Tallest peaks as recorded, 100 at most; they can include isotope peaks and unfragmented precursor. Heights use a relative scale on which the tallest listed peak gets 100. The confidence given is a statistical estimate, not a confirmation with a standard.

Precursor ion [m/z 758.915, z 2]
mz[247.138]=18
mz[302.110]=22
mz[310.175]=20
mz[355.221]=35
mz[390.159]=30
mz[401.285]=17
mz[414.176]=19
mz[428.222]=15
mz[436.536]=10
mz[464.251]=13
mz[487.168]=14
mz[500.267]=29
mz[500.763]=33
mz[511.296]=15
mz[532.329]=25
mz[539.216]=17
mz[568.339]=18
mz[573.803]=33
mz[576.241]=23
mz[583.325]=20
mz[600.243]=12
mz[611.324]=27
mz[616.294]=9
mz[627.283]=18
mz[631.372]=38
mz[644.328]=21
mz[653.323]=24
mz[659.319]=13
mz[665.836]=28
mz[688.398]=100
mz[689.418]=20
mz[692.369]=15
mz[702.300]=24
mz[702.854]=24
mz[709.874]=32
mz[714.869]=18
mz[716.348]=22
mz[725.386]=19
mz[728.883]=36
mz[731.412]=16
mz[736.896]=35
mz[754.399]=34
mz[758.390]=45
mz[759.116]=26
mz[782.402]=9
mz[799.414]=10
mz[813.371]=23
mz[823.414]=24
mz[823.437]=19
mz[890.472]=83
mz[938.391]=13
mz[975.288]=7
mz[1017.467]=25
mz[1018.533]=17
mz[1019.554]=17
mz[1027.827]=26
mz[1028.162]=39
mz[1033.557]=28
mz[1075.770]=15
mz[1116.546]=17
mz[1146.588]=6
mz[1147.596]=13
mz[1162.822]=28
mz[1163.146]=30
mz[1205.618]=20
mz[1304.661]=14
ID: VLGTQQMAGTELLR
Confidence: 0.99
PTMs: none | Matched intensity: 24% | Bonds covered: 7 of 13 | Stretches of unproven order: V1-L2, G3-T4, M7-A8, T10-E11, L12-R14
Fragment ions: 401.285 [y3], 500.763 [y9-H2O++], 573.803 [y10++], 631.372 [y5], 644.328 [y12-NH3++], 688.398 [y6], 890.472 [y8], 1018.533 [y9], 1116.546 [b11], 1146.588 [y10], 1304.661 [y12]

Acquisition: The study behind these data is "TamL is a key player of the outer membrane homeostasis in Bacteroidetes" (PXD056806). Organism of origin: Flavobacterium johnsoniae. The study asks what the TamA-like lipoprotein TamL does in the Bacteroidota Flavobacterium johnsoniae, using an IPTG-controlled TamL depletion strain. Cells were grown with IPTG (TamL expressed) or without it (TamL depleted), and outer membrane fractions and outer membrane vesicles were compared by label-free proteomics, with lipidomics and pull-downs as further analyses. The sample: medium: CYE medium. Proteolysis was carried out with trypsin. Note that the instrument was timsTOF Pro.